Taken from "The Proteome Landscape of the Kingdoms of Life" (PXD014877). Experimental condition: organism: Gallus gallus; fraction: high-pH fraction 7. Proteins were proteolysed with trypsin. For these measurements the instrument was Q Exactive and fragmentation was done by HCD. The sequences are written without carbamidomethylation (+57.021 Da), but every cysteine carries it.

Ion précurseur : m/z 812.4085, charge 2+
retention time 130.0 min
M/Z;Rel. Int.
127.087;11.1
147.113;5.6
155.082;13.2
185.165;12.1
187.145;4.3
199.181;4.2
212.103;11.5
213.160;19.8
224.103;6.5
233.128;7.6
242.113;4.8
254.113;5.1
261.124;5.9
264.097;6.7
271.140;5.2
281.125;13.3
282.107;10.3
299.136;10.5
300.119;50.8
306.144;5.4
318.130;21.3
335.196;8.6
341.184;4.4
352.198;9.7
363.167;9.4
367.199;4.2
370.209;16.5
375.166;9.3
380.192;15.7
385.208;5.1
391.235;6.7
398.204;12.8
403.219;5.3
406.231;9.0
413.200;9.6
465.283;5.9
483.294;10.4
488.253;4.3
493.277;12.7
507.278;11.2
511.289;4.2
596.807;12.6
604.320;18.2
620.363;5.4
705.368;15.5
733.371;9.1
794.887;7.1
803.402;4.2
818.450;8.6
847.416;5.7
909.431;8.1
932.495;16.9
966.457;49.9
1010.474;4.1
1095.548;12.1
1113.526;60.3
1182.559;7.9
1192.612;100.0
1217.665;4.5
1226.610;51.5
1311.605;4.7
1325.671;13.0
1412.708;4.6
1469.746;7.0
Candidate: GPGSVLFGCELTASTK
Reliability: near certain, 99%
Not ruled out: -
Elemental formula: C70H114N18O24S | Monoisotopic mass: 1622.7974 Da | Intensity explained: 49% | From protein: Nucleophosmin/nucleoplasmin 3 (NPM3, A0A8V0ZN24) | Protein's organism: Gallus gallus | Precursor neutral mass: 1622.802 Da | Termini: one end was not made by the enzyme | Residues whose order the peaks leave open: G1-P2, C9-E10, S14-T15
Peak labels: 127.087 -> a2, 147.113 -> y1, 155.082 -> b2, 185.165 -> int. VL-CO, 212.103 -> b3, 213.160 -> int. VL, 224.103 -> int. PGS-H2O, 242.113 -> int. PGS, 271.140 -> a4, 281.125 -> b4-H2O, 299.136 -> b4, 335.196 -> y3, 341.184 -> int. PGSV, 370.209 -> a5, 380.192 -> b5-H2O, 398.204 -> b5, 406.231 -> y4, 483.294 -> a6, 493.277 -> b6-H2O, 507.278 -> y5, 511.289 -> b6, 620.363 -> y6, 803.402 -> precursor-H2O^2+, 909.431 -> y8, 966.457 -> y9, 1113.526 -> y10, 1226.610 -> y11, 1325.671 -> y12, 1412.708 -> y13